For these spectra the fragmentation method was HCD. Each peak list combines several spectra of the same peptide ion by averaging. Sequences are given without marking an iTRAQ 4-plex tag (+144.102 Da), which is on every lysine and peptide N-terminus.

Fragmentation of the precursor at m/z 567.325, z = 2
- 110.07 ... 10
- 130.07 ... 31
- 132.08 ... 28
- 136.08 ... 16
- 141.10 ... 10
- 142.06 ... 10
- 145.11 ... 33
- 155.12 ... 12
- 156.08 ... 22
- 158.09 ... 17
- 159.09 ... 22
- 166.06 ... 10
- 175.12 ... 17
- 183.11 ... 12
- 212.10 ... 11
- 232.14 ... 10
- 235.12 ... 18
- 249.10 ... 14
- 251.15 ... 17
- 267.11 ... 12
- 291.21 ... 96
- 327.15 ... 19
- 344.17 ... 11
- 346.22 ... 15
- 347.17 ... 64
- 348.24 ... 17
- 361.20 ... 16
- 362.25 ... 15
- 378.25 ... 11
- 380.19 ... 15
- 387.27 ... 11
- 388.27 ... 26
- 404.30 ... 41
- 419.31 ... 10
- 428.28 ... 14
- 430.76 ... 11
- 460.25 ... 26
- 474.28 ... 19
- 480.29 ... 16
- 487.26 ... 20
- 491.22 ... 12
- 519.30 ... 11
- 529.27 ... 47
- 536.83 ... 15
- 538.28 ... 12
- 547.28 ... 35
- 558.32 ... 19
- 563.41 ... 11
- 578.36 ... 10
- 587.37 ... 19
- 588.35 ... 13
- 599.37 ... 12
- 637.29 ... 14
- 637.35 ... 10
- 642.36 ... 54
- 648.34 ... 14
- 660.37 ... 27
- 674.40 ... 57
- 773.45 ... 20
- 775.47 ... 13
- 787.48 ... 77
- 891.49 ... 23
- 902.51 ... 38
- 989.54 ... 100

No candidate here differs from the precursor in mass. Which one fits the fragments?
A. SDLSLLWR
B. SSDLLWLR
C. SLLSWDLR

The peptide is SDLSLLWR (A).

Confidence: very strong, 99%
Peak identities: tag ion 145.11 | y1-NH3 158.09 | imm. W 159.09 | y1 175.12 | b1 232.14 | y2-NH3 344.17 | b2 347.17 | y2 361.20 | b3 460.25 | y3 474.28 | b4-H2O 529.27 | b4 547.28 | p-H2O²⁺ 558.32 | y4 587.37 | b5-H2O 642.36 | b5 660.37 | y5 674.40 | b6 773.45 | y6 787.48 | y7 902.51